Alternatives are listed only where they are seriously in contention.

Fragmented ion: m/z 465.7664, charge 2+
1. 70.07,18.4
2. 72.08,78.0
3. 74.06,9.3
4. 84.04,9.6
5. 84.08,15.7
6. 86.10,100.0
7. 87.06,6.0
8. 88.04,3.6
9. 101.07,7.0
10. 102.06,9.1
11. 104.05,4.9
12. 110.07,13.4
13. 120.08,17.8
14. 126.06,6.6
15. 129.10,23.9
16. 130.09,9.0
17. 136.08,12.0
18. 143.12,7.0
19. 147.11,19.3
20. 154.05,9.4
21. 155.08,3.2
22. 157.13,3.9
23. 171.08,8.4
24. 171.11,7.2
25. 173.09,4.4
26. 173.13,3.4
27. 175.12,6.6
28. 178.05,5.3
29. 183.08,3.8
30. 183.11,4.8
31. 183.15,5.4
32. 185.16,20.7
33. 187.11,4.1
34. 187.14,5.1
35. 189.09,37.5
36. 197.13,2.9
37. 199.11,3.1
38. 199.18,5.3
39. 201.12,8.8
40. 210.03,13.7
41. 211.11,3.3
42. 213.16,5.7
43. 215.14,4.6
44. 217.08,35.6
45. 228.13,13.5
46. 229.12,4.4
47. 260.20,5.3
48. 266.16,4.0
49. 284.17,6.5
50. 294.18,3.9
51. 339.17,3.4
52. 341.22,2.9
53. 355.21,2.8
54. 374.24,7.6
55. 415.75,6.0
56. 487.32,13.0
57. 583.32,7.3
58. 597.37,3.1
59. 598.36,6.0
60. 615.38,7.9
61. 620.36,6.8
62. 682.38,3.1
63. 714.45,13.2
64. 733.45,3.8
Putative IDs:
1) SEVQLNIK, probability 0.99
Mods: none | Matched intensity: 61%
Assignments:
ion	m/z
immonium V	72.08
immonium E-18	84.04
immonium K-17	84.08
immonium L/I	86.10
immonium N	87.06
immonium Q	101.07
immonium E	102.06
y(1)-18	129.10
y(1)-17	130.09
y(1)	147.11
a(2)	189.09
internal EV-28	201.12
internal EV-18	211.11
b(2)	217.08
internal VQ	228.13
internal EV	229.12
y(2)	260.20
internal VQL	341.22
y(3)	374.24
y(4)	487.32
y(5)-17	598.36
y(5)	615.38
y(6)	714.45

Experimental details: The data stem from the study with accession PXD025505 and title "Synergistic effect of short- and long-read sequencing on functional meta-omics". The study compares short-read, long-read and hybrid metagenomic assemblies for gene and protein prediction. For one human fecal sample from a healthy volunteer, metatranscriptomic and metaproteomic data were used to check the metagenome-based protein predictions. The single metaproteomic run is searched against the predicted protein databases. Conditions of this sample: organism: human gut metagenome; material: feces; clinical group: healthy; extract: protein fraction from sequential DNA/RNA/protein extraction, in-gel tryptic digest. For digestion, trypsin was used. Instrument: Q Exactive HF.